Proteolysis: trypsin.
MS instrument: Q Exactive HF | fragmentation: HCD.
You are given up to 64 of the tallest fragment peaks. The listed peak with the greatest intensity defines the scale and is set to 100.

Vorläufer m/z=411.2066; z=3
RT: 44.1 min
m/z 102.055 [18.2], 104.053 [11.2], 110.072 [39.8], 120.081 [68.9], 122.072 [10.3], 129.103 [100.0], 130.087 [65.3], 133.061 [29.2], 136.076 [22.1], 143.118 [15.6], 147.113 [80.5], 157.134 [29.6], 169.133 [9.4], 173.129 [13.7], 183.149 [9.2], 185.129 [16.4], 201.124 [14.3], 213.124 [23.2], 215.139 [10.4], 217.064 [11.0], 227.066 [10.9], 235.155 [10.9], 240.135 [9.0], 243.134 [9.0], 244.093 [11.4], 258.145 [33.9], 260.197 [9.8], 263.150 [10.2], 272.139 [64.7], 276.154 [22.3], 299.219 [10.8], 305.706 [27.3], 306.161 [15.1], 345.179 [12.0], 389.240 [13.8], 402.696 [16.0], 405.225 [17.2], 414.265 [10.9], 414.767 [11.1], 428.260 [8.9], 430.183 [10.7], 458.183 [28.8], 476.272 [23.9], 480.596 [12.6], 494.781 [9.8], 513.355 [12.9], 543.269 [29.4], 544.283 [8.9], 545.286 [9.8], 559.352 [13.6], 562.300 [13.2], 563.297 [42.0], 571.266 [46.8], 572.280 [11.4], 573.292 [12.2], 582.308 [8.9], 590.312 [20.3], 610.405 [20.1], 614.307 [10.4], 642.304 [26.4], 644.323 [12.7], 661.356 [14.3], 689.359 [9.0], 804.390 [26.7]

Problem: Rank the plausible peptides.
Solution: DQAIDYHELK
Certainty: 90%
Competing matches: none found

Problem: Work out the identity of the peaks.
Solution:
imm. E: 102.055
imm. H: 110.072
y1-H2O+: 129.103
y1-NH3+: 130.087
imm. Y: 136.076
y1+: 147.113
b2-NH3+: 227.066
b2+: 244.093
y2+: 260.197
y5++: 345.179
y3+: 389.240
y6++: 402.696
y5+: 689.359
y6+: 804.390

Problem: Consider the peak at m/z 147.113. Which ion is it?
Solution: The ion y1+ accounts for m/z 147.113: the last residue (K), charge 1+.

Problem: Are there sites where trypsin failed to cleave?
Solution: Zero.

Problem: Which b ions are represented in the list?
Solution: b2.